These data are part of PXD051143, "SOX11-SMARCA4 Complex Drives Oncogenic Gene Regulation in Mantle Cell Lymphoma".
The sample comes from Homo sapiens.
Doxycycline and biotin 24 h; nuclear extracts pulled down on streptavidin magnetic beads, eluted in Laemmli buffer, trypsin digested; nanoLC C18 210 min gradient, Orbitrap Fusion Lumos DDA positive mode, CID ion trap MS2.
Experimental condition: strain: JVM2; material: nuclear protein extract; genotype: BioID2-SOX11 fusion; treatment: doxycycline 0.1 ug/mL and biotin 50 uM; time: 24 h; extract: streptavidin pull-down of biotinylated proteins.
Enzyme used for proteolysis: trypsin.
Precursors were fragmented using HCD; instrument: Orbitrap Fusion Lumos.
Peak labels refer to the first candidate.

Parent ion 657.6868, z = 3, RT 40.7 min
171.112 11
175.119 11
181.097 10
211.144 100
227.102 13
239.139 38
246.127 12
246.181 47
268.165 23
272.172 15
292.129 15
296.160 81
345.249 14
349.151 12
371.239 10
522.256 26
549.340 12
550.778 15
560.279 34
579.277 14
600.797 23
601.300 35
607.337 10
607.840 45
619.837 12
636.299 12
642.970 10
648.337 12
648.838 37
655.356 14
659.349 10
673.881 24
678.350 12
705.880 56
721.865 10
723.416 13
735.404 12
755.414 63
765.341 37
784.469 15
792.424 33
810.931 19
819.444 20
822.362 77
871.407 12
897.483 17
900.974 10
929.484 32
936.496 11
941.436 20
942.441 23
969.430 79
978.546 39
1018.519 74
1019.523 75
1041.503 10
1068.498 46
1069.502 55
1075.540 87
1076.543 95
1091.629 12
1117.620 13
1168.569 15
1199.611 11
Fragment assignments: 175.119 -> y1 +R; 272.172 -> y2 +P; 371.239 -> y3 +V; 784.469 -> y7; 978.546 -> y9 +GH; 1091.629 -> y10 +I; 619.837 -> y11++ +M(ox); 655.356 -> y12++ +A; 705.880 -> y13++ +T; 755.414 -> y14++ +V; 819.444 -> y15++ +Q; 900.974 -> y16++ +Y; 929.484 -> y17++ +G; 171.112 -> b2 +IG; 673.881 -> y13-CH4SO++; 723.416 -> y14-CH4SO++; 810.931 -> y15-NH3++; 897.483 -> y17-CH4SO++
Assignment: IGYQVTAM(ox)IGHTNVVVPR, probability 99%
Mods: oxidation on M8
Calculated monoisotopic mass: 1970.0408 Da
Explained intensity: 21%
Cleavages seen: 13 of 17
Observed mass: 1970.039 Da